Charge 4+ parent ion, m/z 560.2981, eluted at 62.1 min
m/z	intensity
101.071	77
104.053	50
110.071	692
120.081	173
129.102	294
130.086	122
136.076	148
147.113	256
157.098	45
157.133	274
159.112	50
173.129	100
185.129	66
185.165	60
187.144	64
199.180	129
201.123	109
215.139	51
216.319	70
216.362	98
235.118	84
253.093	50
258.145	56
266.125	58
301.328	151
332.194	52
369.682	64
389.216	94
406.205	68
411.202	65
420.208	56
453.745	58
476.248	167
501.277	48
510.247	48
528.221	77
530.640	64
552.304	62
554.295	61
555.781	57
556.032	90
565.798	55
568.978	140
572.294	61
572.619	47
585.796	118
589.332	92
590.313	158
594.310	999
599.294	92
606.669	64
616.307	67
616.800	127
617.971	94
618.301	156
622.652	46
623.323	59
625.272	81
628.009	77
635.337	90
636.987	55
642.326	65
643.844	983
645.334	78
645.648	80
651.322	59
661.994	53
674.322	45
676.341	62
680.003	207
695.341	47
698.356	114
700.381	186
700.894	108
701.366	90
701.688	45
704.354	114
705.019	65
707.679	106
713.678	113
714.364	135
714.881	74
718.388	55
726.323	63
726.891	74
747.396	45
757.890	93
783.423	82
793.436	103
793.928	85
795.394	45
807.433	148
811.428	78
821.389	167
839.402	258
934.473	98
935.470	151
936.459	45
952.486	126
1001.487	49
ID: LPHQFDTLVGERGAQLSGGQK, almost certain
Share of listed intensity explained: 55%
Backbone bonds with an ion: 12 of 20
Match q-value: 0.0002
Observed mass: 2237.163 Da
Labelled peaks: 101.071 = imm(Q); 110.071 = imm(H); 120.081 = imm(F); 129.102 = y1-H2O; 130.086 = y1-NH3; 147.113 = y1; 157.098 = VG internal; 173.129 = LS-CO internal; 187.144 = TL-CO internal; 201.123 = LS internal; 215.139 = TL internal; 235.118 = PH internal; 258.145 = y2-NH3; 266.125 = HQ internal; 332.194 = y3; 369.682 = b6++; 389.216 = y4; 411.202 = b7-H2O++; 420.208 = b7++; 476.248 = y5; 501.277 = y10++; 510.247 = PHQF internal; 528.221 = HQFD internal; 556.032 = precursor-NH3++++; 565.798 = y11++; 585.796 = y12-NH3++; 589.332 = y6; 594.310 = y12++; 623.323 = b5; 625.272 = PHQFD internal; 635.337 = y13-NH3++; 643.844 = y13++; 700.381 = y14++; 726.323 = PHQFDT internal; 821.389 = b7-H2O; 839.402 = b7; 934.473 = b8-H2O; 935.470 = b8-NH3; 952.486 = b8

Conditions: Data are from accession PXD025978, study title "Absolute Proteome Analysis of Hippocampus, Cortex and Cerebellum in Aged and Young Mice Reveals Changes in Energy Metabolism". Species: Mus musculus. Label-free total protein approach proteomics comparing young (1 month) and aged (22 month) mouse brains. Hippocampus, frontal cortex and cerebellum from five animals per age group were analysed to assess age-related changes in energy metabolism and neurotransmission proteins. Sample details: strain: C57BL/10J; extract: SDS lysate, MED FASP LysC and trypsin digest. The digesting enzyme was trypsin. Recorded with HCD fragmentation (instrument: Q Exactive HF).